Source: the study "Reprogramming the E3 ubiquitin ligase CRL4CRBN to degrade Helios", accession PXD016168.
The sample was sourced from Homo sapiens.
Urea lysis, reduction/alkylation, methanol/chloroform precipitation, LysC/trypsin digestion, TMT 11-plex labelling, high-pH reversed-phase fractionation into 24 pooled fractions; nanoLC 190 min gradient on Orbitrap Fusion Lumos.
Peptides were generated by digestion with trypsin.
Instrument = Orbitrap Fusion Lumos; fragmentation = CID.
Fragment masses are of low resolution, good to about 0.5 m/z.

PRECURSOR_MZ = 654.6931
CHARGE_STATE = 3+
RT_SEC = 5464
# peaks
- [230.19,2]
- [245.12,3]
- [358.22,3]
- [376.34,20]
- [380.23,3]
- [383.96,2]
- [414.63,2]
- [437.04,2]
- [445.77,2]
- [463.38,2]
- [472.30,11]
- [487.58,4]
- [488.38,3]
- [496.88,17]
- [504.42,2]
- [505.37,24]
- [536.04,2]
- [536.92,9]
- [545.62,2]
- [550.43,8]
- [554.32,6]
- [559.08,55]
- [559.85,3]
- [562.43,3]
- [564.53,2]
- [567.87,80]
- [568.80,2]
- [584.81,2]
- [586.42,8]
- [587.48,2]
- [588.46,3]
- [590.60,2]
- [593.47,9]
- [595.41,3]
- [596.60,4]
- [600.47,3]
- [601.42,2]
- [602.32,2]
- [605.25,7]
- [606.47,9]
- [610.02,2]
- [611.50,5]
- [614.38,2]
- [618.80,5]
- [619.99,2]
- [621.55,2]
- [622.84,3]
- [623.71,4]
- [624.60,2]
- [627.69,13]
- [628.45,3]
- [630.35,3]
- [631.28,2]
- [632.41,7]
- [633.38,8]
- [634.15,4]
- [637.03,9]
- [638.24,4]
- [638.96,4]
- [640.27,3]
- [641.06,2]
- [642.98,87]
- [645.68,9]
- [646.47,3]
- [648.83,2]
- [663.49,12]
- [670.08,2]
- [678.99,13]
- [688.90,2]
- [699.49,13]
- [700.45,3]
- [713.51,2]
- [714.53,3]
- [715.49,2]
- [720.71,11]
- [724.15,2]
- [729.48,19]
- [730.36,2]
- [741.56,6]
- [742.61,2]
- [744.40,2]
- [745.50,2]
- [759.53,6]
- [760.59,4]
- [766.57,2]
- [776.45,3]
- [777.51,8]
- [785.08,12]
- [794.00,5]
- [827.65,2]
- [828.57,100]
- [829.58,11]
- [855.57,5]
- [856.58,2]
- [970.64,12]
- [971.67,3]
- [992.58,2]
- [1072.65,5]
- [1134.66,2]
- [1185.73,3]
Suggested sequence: [TMT6plex]-EQVLEPM[Oxidation]LNGTEK[TMT6plex], 99%
PTMs: a TMT 6/10/11-plex tag on the N-terminus, oxidation on M7 and a TMT 6/10/11-plex tag on K13; Calculated mass: 1961.0545 Da; Intensity explained: 56%; Backbone bonds with an ion: 10 of 12; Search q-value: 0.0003; Source protein: DNA topoisomerase 2-alpha (TOP2A, P11388); Residues: 937-949; Species: Homo sapiens
Peak assignments: 828.57 = b(5), 567.87 = y(8)++, 559.08 = y(8)-H2O++, 505.37 = y(2), 376.34 = y(1), 729.48 = b(11)++ or y(11)-H2O++, 699.49 = b(4), 678.99 = b(10)++, 663.49 = y(4), 785.08 = b(12)-H2O++, 720.71 = b(11)-H2O++, 829.58 = b(5) M+1, 536.92 = b(7)++, 593.47 = b(8)++, 606.47 = y(3), 777.51 = y(5), 586.42 = b(3), 632.41 = y(9)++, 759.53 = y(5)-H2O, 1072.65 = b(7), 760.59 = y(5)-H2O M+1, 1185.73 = b(8), 588.46 = y(3)-H2O, 700.45 = b(4) M+1, 463.38 = b(6)++, 587.48 = b(3) M+1, 1134.66 = y(8)